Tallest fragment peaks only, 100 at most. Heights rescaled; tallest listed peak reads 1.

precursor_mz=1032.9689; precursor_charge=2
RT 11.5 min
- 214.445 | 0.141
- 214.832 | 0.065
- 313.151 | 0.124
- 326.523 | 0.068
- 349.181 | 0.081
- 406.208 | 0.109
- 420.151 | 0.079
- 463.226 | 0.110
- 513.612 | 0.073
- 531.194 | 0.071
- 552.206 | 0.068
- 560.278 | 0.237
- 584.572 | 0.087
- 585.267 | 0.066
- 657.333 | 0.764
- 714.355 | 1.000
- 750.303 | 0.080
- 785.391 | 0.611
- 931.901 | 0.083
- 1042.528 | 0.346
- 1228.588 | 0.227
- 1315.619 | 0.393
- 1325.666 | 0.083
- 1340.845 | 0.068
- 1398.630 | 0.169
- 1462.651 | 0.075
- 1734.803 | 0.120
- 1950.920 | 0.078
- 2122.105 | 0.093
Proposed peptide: TTQSGQM(ox)SGEGK(lac)AGPPGGSSR, 75%
Measured neutral mass: 2063.923 Da
Ions assigned: 313.151 b3-H2O, 349.181 y3, 406.208 y4, 420.151 int(SGQM(ox)), 463.226 y5, 560.278 y6, 585.267 b6-H2O, 657.333 y7, 714.355 y8, 750.303 b7, 785.391 y9, 931.901 y19(2+), 1042.528 y11, 1228.588 y13, 1315.619 y14, 1462.651 y15, 1734.803 y18

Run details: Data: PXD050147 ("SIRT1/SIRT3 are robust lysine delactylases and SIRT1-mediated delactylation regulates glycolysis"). Species sampled: Homo sapiens. Digest: trypsin. Acquisition: HCD on Q Exactive HF.